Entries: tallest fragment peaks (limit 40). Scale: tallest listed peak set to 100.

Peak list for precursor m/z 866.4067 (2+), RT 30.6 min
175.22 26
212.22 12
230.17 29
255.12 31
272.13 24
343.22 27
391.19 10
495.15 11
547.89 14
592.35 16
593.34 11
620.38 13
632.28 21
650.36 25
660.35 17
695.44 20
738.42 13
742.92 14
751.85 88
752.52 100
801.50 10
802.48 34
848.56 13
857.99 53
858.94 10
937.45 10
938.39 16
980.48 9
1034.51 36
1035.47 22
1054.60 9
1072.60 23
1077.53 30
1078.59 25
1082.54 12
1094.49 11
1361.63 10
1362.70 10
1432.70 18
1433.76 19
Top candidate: NDIASHPPVEGSYAPR and a sodium ion in place of a proton (+21.982 Da), position not fixed by the fragments [fairly high, 90%]
Protein match: Staphylococcal nuclease domain-containing protein 1 (SND1, Q7KZF4)
Protein positions: 716-731
Assigned peaks:
175.22: y1
212.22: b2-H2O
230.17: b2
255.12: y2-NH3
272.13: y2
343.22: b3 or y3
547.89: y10²⁺
593.34: y5
620.38: b6-H2O
632.28: y6-H2O
650.36: y6
695.44: y13²⁺ or b13²⁺
742.92: y14-H2O²⁺
751.85: y14²⁺
801.50: y7
980.48: y9-NH3
1077.53: y10-NH3
1078.59: y10-NH3 13C
1082.54: b10
1094.49: y10
1361.63: a13
1432.70: a14

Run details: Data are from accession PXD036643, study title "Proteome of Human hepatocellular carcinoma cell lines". The origin of the sample is Homo sapiens. The enzyme used for digestion was trypsin. Instrument: Q Exactive HF, HCD. Fragment tolerance: 0.5 m/z.